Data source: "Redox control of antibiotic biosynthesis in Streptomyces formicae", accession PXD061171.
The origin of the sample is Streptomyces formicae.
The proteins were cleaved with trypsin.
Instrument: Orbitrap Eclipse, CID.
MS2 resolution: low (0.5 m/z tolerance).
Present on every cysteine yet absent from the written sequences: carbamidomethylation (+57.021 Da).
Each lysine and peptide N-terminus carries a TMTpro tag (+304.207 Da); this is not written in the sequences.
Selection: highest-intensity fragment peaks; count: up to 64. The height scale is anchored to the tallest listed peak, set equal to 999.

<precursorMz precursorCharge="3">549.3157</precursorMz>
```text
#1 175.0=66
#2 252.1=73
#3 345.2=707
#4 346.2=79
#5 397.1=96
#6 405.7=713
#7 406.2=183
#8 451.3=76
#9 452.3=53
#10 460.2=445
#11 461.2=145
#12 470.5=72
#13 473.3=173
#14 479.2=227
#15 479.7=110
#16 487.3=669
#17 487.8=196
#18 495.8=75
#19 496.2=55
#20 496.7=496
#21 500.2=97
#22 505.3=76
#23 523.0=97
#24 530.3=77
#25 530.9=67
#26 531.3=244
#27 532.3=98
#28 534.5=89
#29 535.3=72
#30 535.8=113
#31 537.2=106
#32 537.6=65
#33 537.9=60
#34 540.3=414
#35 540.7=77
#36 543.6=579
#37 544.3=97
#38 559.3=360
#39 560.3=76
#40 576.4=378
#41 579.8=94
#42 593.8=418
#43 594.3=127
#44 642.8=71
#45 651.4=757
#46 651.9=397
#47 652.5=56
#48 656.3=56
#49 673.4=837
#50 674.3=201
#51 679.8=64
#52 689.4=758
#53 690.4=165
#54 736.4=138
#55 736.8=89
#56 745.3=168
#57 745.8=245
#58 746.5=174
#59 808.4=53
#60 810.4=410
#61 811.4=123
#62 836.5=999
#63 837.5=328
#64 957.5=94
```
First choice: VTALFHNVN(+0.98)GLR - high, 98%
Elemental formula: C68[13C]7H121N19[15N]2O20; Error: -1.2 ppm; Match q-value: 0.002; Organism: Streptomyces formicae; Observed mass: 1644.925 Da
Matched peaks: 175.0 -> y1; 345.2 -> y3; 460.2 -> y4; 559.3 -> y5; 673.4 -> y6; 810.4 -> y7; 405.7 -> y7(2+); 957.5 -> y8; 479.2 -> y8(2+); 505.3 -> b2; 576.4 -> b3; 689.4 -> b4; 836.5 -> b5; 487.3 -> b6(2+); 544.3 -> b7(2+); 593.8 -> b8(2+); 651.4 -> b9(2+); 679.8 -> b10(2+); 736.4 -> b11(2+); 543.6 -> precursor-H2O(3+); 461.2 -> y4 13C; 560.3 -> y5 13C; 674.3 -> y6 13C; 690.4 -> b4 13C; 811.4 -> y7 13C; 837.5 -> b5 13C